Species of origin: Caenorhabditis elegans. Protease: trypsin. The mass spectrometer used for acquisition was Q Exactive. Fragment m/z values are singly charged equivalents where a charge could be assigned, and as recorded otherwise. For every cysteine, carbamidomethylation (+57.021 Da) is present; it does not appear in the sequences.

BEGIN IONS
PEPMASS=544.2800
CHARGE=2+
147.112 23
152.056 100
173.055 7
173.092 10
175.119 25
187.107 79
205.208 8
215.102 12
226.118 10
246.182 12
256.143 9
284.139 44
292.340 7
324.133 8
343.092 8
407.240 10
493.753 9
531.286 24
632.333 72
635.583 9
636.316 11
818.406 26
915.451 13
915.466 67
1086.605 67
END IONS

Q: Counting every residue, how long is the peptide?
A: The peptide has 10 residues.

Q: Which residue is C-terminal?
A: R, that is, arginine.

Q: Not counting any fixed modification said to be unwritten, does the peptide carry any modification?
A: None.

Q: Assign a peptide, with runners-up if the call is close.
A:
* ATPWTAEGVR - 0.99

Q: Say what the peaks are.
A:
* 632.333 = y6+
* 915.466 = y8+
* 818.406 = y7+
* 175.119 = y1+
* 531.286 = y5+
* 173.092 = b2+

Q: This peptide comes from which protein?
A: Acetyl-CoA hydrolase (acer-1, Q18599), residues 94 to 103.

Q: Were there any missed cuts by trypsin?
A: The peptide contains none.

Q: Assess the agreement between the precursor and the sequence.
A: A theoretical m/z of 544.2802 puts the error at -0.3 ppm.